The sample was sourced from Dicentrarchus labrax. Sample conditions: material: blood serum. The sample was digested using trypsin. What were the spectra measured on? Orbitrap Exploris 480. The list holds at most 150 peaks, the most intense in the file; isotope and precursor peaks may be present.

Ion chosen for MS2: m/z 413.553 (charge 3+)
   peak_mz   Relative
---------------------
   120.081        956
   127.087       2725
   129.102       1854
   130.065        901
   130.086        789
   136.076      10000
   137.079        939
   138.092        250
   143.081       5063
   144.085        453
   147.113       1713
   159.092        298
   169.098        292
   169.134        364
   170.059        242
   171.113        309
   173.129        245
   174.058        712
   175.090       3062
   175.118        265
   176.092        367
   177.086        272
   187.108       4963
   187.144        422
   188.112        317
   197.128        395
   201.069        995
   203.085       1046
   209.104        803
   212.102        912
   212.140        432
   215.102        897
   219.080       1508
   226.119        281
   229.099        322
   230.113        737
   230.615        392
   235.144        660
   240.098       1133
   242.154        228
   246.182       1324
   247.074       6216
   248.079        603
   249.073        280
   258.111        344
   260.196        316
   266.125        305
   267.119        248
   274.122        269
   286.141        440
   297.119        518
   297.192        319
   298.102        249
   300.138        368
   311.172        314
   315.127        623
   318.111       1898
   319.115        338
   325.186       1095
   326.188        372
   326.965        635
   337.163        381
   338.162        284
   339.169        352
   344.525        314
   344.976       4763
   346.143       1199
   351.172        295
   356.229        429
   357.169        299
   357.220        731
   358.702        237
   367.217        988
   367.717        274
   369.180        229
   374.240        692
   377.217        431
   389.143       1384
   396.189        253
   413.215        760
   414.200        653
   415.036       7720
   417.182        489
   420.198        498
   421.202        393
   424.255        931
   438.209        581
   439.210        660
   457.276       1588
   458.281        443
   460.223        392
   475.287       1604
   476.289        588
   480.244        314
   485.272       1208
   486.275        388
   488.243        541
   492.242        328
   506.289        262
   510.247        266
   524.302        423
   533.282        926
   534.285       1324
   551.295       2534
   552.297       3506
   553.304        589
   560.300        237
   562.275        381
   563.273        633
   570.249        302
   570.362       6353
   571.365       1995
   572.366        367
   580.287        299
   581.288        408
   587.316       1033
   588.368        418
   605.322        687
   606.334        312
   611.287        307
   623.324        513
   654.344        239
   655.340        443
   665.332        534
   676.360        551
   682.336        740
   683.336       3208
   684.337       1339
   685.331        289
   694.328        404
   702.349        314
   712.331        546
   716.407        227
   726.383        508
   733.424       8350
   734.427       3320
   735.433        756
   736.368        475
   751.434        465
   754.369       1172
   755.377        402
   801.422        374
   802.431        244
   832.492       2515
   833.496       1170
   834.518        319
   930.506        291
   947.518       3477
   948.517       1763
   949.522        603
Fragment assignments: y1+ (147.113), y2+ (246.182), y3+ (374.240), y4+ (475.287), y5+ (588.368), y6+ (751.434), b2+ (143.081), b3+ (274.122), b4+ (389.143), y1-H2O+ (129.102), y1-NH3+ (130.086), y3-H2O+ (356.229), y4-H2O+ (457.276), y5-H2O+ (570.362), y6-H2O+ (733.424), y6-H2O++ (367.217), y7-H2O+ (832.492), y8-H2O+ (947.518), internal-AMD (318.111), internal-MDV (346.143), internal-AMDV (417.182), immonium Y (136.076), immonium Y M+1 (137.079), b2+ M+1 (144.085), internal-AMD M+1 (319.115), y6-H2O++ M+1 (367.717), y4-H2O+ M+1 (458.281), y4+ M+1 (476.289), y5-H2O+ M+1 (571.365), y5-H2O+ M+2 (572.366), y6-H2O+ M+1 (734.427), y6-H2O+ M+2 (735.433), y7-H2O+ M+1 (833.496), y8-H2O+ M+1 (948.517), y8-H2O+ M+2 (949.522)
Hits: {"AAMDVYLTQVK": "99%"}
PTMs: none; Chemical formula: C55H91N13O17S; Matched intensity: 42%; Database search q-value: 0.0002; Measured neutral mass: 1237.637 Da; Order not fixed by the main ion series: none